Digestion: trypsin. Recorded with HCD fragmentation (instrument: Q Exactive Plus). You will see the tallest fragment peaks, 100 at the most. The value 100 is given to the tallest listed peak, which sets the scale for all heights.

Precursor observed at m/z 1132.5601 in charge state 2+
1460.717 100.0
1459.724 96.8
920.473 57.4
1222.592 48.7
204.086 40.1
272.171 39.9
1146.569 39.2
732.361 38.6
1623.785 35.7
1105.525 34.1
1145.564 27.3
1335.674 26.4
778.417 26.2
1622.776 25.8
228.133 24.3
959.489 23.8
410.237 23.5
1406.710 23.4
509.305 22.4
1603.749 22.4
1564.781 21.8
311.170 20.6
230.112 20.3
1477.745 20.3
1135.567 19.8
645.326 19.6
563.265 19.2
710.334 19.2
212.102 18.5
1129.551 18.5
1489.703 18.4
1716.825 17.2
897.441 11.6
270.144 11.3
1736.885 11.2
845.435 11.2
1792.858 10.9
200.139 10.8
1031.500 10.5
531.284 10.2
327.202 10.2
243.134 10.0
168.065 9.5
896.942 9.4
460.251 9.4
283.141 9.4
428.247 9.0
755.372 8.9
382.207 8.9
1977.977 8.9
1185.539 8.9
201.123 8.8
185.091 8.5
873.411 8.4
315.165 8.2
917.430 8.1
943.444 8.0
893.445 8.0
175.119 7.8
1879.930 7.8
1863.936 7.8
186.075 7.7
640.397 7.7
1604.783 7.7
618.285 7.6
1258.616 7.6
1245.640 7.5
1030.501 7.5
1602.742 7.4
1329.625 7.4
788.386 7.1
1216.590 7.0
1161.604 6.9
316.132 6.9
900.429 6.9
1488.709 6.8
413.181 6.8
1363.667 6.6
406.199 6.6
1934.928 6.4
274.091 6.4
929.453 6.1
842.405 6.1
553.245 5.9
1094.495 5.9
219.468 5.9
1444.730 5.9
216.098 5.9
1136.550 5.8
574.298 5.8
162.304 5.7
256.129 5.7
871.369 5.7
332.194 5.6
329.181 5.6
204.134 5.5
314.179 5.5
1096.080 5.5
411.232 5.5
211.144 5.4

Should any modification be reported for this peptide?
No.

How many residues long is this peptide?
22 residues in total.

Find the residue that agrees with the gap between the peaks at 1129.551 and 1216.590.
A residue mass of 87.032, that of serine (S), matches the observed gap of 87.039.

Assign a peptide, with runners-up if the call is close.
1. SSLPSPMSAALSSQPLFTAEDK	99%

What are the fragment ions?
| m/z | ion |
|---|---|
| 212.102 | internal SAA-H2O |
| 230.112 | internal SAA |
| 270.144 | b(3)-H2O |
| 316.132 | internal SPM |
| 563.265 | y(5) |
| 710.334 | y(6) |
| 896.942 | y(17)^2 |
| 897.441 | y(17)^2 13C |
| 920.473 | y(8) |
| 1031.500 | y(9)-NH3 |
| 1129.551 | b(12) |
| 1135.567 | y(10) |
| 1216.590 | b(13) |
| 1222.592 | y(11) |
| 1335.674 | y(12) |
| 1406.710 | y(13) |
| 1459.724 | y(14)-H2O |
| 1460.717 | y(14)-NH3 |
| 1477.745 | y(14) |
| 1564.781 | y(15) |
| 1792.858 | y(17) |

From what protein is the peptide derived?
Eukaryotic translation initiation factor 4 gamma 3 (Eif4g3, Q80XI3), residues 277 to 298.

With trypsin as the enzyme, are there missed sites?
None present.

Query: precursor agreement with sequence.
The calculated value is m/z 1132.5594, and the resulting error is +0.6 ppm.